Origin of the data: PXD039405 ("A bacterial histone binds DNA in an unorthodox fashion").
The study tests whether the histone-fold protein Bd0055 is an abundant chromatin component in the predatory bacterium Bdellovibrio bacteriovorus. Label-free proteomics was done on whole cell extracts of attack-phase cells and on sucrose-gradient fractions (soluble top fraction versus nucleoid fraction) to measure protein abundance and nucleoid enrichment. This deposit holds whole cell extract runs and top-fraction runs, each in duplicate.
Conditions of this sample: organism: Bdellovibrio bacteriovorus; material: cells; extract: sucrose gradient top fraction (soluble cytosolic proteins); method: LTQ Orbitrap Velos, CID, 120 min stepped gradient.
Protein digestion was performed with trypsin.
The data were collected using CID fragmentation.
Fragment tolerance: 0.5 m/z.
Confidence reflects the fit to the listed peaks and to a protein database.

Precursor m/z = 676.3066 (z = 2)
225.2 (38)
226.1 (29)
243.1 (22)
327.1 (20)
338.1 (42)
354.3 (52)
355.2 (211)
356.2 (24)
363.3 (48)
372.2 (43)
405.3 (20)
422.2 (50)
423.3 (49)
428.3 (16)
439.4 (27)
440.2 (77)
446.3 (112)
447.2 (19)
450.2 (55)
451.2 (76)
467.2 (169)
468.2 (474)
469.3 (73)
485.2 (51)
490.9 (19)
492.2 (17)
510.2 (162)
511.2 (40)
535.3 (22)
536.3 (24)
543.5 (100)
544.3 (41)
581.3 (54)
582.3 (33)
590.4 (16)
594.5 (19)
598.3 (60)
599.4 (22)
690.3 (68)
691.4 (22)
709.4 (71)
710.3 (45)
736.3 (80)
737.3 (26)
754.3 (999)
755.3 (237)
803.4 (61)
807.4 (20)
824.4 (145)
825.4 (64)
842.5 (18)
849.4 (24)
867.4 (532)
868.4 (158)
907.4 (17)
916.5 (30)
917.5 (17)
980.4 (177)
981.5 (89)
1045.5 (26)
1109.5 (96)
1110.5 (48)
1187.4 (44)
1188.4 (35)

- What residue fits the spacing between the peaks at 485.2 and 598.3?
  The gap amounts to 113.1; the matching residue is leucine or isoleucine (L/I) at residue mass 113.1.

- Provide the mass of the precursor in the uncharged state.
  1350.599 Da. Working: subtract the proton mass 1.00728 from the m/z, then multiply by 2.

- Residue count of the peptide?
  11 residues in total.

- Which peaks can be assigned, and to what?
  b2-H2O = 225.2, b2 = 243.1, b3-H2O = 354.3, b3-NH3 = 355.2, b3-NH3 isotope = 356.2, y3 = 363.3, b3 = 372.2, b4-H2O = 467.2, b4-NH3 = 468.2, b4-NH3 isotope = 469.3, b4 = 485.2, y4-H2O = 492.2, y4 = 510.2, y4 isotope = 511.2, b5-NH3 = 581.3, b5 = 598.3, b5 isotope = 599.4, b6-H2O = 709.4, y6-H2O = 736.3, y6 = 754.3, y6 isotope = 755.3, b7-H2O = 824.4, b7 = 842.5, y7-H2O = 849.4, y7 = 867.4, y7 isotope = 868.4, y8 = 980.4, y8 isotope = 981.5, y9 = 1109.5, y9 isotope = 1110.5, b10-H2O = 1187.4

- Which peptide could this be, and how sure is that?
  {"QNELIEDM[Oxidation]SEK": "99%"}